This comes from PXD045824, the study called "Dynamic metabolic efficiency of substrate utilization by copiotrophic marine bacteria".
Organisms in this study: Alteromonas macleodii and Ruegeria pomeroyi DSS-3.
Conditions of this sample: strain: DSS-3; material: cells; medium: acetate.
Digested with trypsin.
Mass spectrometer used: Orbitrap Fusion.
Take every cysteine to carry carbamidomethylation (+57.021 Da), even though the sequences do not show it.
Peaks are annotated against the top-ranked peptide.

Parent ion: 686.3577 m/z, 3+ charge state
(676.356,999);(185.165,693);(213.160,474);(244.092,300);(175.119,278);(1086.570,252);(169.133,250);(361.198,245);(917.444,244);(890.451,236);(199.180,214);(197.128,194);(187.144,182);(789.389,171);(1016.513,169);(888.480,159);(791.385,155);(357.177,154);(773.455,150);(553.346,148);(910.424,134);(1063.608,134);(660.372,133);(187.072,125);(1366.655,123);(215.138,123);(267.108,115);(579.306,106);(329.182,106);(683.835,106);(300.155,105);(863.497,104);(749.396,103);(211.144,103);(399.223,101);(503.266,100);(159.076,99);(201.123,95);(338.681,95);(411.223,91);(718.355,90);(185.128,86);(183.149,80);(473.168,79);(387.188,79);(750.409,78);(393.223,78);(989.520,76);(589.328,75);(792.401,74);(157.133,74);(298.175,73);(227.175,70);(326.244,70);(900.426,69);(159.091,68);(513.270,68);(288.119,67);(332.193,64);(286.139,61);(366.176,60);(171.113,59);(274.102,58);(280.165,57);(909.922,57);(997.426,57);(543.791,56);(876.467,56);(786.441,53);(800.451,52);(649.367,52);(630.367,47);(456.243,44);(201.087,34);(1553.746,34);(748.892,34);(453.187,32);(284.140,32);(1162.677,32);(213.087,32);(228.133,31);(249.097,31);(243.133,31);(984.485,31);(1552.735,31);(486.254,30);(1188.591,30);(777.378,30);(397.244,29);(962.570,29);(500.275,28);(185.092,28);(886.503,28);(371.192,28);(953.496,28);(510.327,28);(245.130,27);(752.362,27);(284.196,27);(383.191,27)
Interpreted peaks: 175.119 -> y1 +R, 393.223 -> y3 +AF, 579.306 -> y4 +W, 676.356 -> y5 +P, 338.681 -> y5^2+, 791.385 -> y6 +D, 890.451 -> y7 +V, 989.520 -> y8 +V, 1086.570 -> y9 +P, 543.791 -> y9^2+, 213.160 -> b2 +LV, 284.196 -> b3 +A, 399.223 -> b4 +D, 387.188 -> y6-18^2+, 486.254 -> y8-18^2+, 953.496 -> b10-18, 185.165 -> a2, 280.165 -> int TPV-18, 286.139 -> int VAD, 288.119 -> int TGE, 298.175 -> int TPV, 300.155 -> int ADL, 371.192 -> int ADLA, 397.244 -> int TPVV, 411.223 -> int PVVD, 159.091 -> imm W
Call: LVADLATGETPVVDPWAFR (0.99)
Calculated mass: 2056.0629 Da
Precursor error: -5.7 ppm
Matched intensity: 40%
Bond coverage: 11 of 18
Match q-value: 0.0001
Organism: Ruegeria pomeroyi
Residues the ladder does not order: L1-V2, L5-T10, A17-F18